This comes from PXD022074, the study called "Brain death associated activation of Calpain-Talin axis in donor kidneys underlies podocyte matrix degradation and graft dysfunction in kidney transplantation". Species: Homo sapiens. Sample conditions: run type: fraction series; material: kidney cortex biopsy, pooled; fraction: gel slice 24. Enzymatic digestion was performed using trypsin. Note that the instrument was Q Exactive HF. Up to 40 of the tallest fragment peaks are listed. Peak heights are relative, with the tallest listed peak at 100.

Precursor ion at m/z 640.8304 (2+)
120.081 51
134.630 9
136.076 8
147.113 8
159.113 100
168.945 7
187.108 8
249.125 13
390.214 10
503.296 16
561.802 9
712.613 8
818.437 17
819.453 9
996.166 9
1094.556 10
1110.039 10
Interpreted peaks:
* 147.113 = y1
* 390.214 = y3
* 503.296 = y4
* 818.437 = y7
* 1094.556 = y9
* 187.108 = b2
* 159.113 = a2
* 120.081 = immonium F
Proposed peptide: SVFESLDLGWK
Match confidence: 99%
Alternatives: none
Elemental formula: C60H89N13O18
Precursor mass error: +1.1 ppm
Intensity explained: 73%
Bonds covered: 5 of 10
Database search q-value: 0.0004
Protein match: V-type proton ATPase subunit B, kidney isoform (ATP6V1B1, P15313)
Protein positions: 466-476